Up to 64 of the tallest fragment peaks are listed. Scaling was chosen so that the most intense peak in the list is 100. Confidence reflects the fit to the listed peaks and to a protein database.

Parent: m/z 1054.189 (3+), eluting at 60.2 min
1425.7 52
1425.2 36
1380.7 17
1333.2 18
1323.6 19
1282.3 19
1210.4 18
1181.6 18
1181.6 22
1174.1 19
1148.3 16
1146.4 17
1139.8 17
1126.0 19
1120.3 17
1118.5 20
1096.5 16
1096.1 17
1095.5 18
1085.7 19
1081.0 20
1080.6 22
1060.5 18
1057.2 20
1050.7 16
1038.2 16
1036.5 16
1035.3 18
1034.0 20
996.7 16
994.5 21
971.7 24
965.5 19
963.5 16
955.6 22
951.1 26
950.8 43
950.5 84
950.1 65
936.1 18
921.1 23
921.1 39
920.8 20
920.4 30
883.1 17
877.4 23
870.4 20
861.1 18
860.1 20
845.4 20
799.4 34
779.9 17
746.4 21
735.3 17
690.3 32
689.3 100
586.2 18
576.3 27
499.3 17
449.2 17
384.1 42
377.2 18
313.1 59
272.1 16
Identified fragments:
313.1,y2 +MY
384.1,y3 +A
799.4,y7
870.4,y8 +A
1118.5,y10 +FT
377.2,b4
576.3,b6 +AQ
689.3,b7 +I
746.4,b8 +G
845.4,b9 +V
965.5,b18^2
1095.5,b21^2 +GGF
1181.6,b23^2 +TA
1333.2,b26^2 +NTS
1323.6,b26-18^2
690.3,b7 13C
Top candidate: ASFAAQIGVPIIMHDYLTGGFTANTSLAMY
Certainty: highly likely
Mods: none
Formula: C144H218N34O42S2
Bonds covered: 13 of 29
Observed mass: 3159.545 Da
Termini: one end was not made by the enzyme

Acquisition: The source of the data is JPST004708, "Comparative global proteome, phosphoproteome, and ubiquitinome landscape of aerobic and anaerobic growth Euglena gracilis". The specimen is from Euglena gracilis. The sample: strain: NIES-48; material: cells; treatment: anaerobic (sealed, dark, no shaking, 2 days); medium: nitrogen-free modified Cramer-Myers medium pH 3.5; extract: K-epsilon-GG ubiquitin remnant peptide enrichment; method: timsTOF HT, 60 min gradient, DDA. Protease for the digest: trypsin. Fragments were measured at unit resolution, so match them within 0.5 m/z.